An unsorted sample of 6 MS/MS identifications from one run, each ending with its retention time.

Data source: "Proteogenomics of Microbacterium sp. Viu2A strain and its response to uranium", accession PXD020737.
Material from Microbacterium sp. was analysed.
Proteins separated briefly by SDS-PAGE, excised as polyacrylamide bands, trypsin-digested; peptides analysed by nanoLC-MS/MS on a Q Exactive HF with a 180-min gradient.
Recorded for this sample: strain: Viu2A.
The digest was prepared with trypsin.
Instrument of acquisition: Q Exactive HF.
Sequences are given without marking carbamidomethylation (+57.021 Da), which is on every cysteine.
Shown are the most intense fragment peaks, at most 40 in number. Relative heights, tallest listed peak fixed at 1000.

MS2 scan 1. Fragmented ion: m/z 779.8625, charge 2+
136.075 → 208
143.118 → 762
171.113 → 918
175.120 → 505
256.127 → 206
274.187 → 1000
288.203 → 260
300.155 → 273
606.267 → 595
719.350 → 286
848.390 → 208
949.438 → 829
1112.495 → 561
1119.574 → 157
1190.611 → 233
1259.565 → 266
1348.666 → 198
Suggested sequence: AVEFYTELGCDVR (99%)
Identified fragments: Y immonium (136.075), a2 (143.118), b2 (171.113), y1 (175.120), y2 (274.187), b3 (300.155), y5 (606.267), y6 (719.350), y7 (848.390), y8 (949.438), y9 (1112.495), y10 (1259.565)
Retention time: 83.2 min

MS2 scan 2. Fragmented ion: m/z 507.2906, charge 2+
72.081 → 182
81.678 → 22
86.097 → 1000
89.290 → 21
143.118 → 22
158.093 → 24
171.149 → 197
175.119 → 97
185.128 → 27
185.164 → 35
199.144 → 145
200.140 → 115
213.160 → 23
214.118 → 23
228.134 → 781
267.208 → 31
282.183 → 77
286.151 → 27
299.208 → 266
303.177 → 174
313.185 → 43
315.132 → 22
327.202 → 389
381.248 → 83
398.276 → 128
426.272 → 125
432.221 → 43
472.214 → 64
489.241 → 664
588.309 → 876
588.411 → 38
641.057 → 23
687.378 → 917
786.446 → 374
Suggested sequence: GGIVVVGEGAR (99%)
Identified fragments: V immonium (72.081), L/I immonium (86.097), y1-17 (158.093), VV-28 internal (171.149), y1 (175.119), IV-28 internal (185.164), VV internal (199.144), a3 (200.140), IV internal (213.160), b3 (228.134), y3-17 (286.151), a4 (299.208), y3 (303.177), GEGA internal (315.132), b4 (327.202), a5 (398.276), b5 (426.272), y4 (432.221), y5-17 (472.214), y5 (489.241), y6 (588.309), y7 (687.378), y8 (786.446)
Retention time: 42.2 min

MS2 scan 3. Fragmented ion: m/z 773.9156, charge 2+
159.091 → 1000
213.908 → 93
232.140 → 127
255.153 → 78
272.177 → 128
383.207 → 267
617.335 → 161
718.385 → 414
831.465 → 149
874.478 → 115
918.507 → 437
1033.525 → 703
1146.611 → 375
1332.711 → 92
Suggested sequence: LTWLDSITSQAVGR (99%)
Identified fragments: W immonium (159.091), y2 (232.140), b3-18 (383.207), y6 (617.335), y7 (718.385), y8 (831.465), y9 (918.507), y10 (1033.525), y11 (1146.611), y12 (1332.711)
Retention time: 107.4 min

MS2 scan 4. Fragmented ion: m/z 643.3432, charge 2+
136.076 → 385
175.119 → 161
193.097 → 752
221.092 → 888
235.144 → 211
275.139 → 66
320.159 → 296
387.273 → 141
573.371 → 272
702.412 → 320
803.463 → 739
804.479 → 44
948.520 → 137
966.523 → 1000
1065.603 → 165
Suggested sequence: GYVYTESVVLR (99%)
Identified fragments: Y immonium (136.076), y1 (175.119), a2 (193.097), b2 (221.092), b3 (320.159), y3 (387.273), y5 (573.371), y6 (702.412), y7 (803.463), y8-18 (948.520), y8 (966.523), y9 (1065.603)
Retention time: 69.2 min

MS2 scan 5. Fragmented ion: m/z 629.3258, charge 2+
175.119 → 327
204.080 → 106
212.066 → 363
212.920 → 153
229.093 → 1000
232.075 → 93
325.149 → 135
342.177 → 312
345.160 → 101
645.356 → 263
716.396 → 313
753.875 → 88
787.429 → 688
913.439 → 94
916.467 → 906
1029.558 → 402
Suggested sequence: NNLEAAEEIVR (99%)
Identified fragments: y1 (175.119), b2-17 (212.066), b2 (229.093), b3-17 (325.149), b3 (342.177), y5 (645.356), y6 (716.396), y7 (787.429), y8 (916.467), y9 (1029.558)
Retention time: 62.1 min

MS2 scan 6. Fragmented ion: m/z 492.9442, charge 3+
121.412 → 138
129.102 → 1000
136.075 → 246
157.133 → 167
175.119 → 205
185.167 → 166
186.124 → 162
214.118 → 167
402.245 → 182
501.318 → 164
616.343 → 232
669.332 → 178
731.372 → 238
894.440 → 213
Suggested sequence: KNVLKYDDVLNR (99%)
Identified fragments: Y immonium (136.075), y1 (175.119), NV-28 internal (186.124), NV internal (214.118), y3 (402.245), y4 (501.318), y5 (616.343), y6 (731.372), y7 (894.440)
Retention time: 46.3 min